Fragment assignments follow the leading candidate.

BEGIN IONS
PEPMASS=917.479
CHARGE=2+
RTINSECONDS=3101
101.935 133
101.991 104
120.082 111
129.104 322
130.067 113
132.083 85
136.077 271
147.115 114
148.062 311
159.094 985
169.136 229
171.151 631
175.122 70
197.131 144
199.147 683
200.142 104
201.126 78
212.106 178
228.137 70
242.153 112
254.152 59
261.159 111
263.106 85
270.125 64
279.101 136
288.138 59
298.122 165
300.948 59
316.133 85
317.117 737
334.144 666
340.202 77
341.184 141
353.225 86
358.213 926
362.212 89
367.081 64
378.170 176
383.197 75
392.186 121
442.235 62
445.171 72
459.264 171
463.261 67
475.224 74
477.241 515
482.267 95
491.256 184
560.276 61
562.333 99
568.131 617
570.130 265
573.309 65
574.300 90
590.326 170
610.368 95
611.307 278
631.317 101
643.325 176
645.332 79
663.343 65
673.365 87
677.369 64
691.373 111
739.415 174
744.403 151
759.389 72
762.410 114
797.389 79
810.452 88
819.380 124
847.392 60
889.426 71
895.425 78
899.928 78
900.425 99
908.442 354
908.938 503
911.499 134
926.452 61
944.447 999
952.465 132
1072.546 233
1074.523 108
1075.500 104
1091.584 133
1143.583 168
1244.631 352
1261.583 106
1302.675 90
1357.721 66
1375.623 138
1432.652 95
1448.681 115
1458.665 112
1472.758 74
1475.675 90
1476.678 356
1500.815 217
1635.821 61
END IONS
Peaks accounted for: y1 at 148.06 | y2 at 334.14 | y7 at 847.39 | y8 at 944.45 | y9 at 1072.55 | y10 at 1143.58 | y11 at 1244.63 | y12 at 1357.72 | y13 at 1472.76 | y14 at 1635.82 | b2 at 199.15 | b3 at 362.21 | b4 at 477.24 | b5 at 590.33 | b6 at 691.37 | b7 at 762.41 | b14 at 1500.82 | y2-H2O at 316.13 | b6-H2O at 673.37 | b7-H2O at 744.40 | a2 at 171.15 | a5 at 562.33 | int. AK at 200.14 | int. TV at 201.13 | int. YD at 279.10 | int. VYD at 378.17 | int. PPST at 383.20 | int. YDI at 392.19 | int. PPSTV at 482.27 | int. VYDI at 491.26 | int. PPSTVE at 611.31 | immonium Y at 136.08 | immonium W at 159.09
Best match: VVYDITAKPPSTVEWE
Estimated probability: 99%
Molecular formula: C85H128N18O27 | Intensity explained: 46% | Backbone bonds with an ion: 10 of 15 | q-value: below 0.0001 | Neutral mass: 1832.943 Da | Order taken from the database: P10-E14

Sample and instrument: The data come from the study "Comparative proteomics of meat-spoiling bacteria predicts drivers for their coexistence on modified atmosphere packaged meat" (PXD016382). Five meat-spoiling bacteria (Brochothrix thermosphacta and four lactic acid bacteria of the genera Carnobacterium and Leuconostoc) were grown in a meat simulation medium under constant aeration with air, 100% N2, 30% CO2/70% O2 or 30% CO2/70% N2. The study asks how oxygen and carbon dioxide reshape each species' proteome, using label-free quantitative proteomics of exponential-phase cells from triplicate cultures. Sample conditions: material: bacterial cells; medium: meat simulation medium; time: exponential growth phase. The enzyme used for digestion was trypsin. Instrument and fragmentation method: Q Exactive HF-X, HCD.